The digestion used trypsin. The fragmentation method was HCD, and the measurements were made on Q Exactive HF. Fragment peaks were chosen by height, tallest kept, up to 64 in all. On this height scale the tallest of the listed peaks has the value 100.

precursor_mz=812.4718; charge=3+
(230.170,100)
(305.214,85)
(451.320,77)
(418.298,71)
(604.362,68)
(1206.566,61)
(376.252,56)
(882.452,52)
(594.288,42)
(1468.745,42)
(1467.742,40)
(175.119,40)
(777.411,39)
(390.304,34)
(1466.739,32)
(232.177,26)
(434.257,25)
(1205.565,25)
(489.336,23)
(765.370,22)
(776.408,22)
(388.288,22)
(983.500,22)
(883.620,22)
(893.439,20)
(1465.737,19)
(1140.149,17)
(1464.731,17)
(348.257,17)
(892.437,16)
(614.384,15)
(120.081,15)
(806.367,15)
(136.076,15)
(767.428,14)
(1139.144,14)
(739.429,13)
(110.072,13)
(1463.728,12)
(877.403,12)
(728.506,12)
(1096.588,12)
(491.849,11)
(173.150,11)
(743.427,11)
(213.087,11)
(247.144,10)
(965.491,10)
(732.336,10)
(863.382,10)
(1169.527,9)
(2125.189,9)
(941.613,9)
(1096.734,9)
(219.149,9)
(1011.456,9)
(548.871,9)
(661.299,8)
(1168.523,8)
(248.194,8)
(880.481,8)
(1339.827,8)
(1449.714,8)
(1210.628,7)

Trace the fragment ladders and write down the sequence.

Neutral precursor mass: 2434.394 Da, from m/z 812.4718 at charge 3+.

Here is the y series, read from the C-terminus and starting from water plus a proton (19.018):
y1 451.320: +432.302 = K(+304.21)
y2 883.620: +432.300 = K(+304.21)
y4 1096.734: +213.114 = a gap that could be G + R, or N + V
y6 1339.827: +243.093 = a gap that could be D + Q, or E + N, or G + W
Final y -> MH+: 1095.57 = residues not identified by this step

The b ions, taken from the N-terminus, build up from a proton (1.007):
b1 376.252: +375.245 = A with the terminal +304.21
b2 489.336: +113.084 = L/I
b3 604.362: +115.026 = D
b4 767.428: +163.066 = Y
b5 882.452: +115.024 = D
b6 983.500: +101.048 = T
b7 1096.588: +113.088 = L/I
b8 1210.628: +114.040 = N

Between the cleavages of b 1210.628 and y 1096.734, by the precursor mass: 129.05 = E

Reading, N- to C-terminus: [+304.2071]-ALDYDTLNE<gap 213.114>K[+304.2071]K[+304.2071] (unresolved stretches are given as masses). Each L may be isoleucine.

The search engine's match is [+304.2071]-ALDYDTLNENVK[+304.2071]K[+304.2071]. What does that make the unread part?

NV weighs 213.111, for the gap of 213.114.
Peptide mass: 2434.389 Da (calculated).

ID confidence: very strong, 99%
Fragment annotation:
305.214: intact tag
451.320: y1+
604.362: b3+
376.252: b1+
882.452: b5+
489.336: b2+
983.500: b6+
883.620: y2+
348.257: a1+
136.076: imm(Y)
767.428: b4+
739.429: a4+
1096.588: b7+
491.849: y3++
965.491: b6-H2O+
1096.734: y4+
548.871: y4++
1339.827: y6+
1210.628: b8+